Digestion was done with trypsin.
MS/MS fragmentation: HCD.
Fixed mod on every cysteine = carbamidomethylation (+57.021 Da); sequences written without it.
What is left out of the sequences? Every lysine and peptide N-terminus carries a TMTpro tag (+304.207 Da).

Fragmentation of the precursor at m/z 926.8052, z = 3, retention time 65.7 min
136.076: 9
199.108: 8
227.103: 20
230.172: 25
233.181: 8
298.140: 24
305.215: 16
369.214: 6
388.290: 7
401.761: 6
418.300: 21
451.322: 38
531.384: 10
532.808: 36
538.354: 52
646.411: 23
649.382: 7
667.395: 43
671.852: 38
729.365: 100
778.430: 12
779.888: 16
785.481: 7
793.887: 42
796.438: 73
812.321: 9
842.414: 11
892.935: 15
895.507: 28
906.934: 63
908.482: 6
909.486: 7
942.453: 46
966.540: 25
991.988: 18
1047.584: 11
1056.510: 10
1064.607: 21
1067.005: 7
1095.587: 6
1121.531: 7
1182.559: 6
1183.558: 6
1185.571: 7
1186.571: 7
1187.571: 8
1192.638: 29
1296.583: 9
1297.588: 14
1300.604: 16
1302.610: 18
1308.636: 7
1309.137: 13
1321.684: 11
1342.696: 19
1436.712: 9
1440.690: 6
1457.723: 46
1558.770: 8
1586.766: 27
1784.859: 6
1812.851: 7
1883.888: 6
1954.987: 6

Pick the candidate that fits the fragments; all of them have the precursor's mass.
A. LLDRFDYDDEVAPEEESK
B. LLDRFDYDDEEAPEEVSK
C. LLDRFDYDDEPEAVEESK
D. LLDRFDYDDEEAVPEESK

C, LLDRFDYDDEPEAVEESK. In terms of matched b and y ions, the counts are 22 for A, 21 for B, 30 for C and 22 for D.

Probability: 0.99
Peak labels:
451.322 y1
538.354 y2
667.395 y3
796.438 y4
895.507 y5
966.540 y6
1095.587 y7
1192.638 y8
1321.684 y9
1436.712 y10
1067.005 y15^2
418.300 b1
531.384 b2
646.411 b3
401.761 b4^2
1064.607 b6
532.808 b6^2
1342.696 b8
671.852 b8^2
1457.723 b9
729.365 b9^2
1586.766 b10
793.887 b10^2
842.414 b11^2
1812.851 b12
906.934 b12^2
1883.888 b13
942.453 b13^2
991.988 b14^2
1056.510 b15^2
649.382 y3-H2O
778.430 y4-H2O
785.481 b4-NH3
1047.584 b6-NH3
1440.690 b9-NH3
1558.770 a10
1784.859 a12
199.108 internal-EP-CO
227.103 internal-EP
298.140 internal-PEA
136.076 imm. Y
305.215 intact tag